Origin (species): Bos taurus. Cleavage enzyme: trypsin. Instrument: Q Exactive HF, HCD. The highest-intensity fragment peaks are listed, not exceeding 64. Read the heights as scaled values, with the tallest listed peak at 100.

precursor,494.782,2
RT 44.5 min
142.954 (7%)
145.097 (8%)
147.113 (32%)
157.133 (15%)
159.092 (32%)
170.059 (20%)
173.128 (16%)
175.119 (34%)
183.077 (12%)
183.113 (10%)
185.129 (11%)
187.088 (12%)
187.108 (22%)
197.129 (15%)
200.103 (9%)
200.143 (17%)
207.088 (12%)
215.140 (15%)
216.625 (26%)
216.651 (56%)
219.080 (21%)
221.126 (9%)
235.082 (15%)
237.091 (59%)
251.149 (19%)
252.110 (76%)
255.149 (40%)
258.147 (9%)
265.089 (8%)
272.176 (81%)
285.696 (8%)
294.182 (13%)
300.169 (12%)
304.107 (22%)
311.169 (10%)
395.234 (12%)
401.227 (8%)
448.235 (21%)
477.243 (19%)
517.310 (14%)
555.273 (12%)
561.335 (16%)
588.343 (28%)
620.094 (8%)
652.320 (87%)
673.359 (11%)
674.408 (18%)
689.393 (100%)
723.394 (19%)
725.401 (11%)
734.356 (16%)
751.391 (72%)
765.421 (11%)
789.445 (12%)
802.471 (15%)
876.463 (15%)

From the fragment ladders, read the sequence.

Neutral precursor mass: 987.549 Da, from m/z 494.782 at charge 2+.

y ladder, read from the C-terminal end, beginning with water plus a proton (19.018):
y1 175.119: +156.101 = R
y 517.310: +342.191 = possibly R + W (order not shown)
y 588.343: +71.033 = A
y 689.393: +101.050 = T
y 802.471: +113.078 = L/I
What is left from the last y ion to MH+: 186.09 = W

Putting the steps together: WLTA(342.191 Da)R. This is not a full sequence. L = Leu or Ile.

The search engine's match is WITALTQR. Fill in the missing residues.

- LTQ: calculated 342.190, observed 342.191
Peptide mass: 987.550 Da (calculated).

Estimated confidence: very high, 99%
Assignments:
mz,ion
175.119,y1
517.310,y4
588.343,y5
689.393,y6
802.471,y7
300.169,b2
272.176,a2
159.092,imm W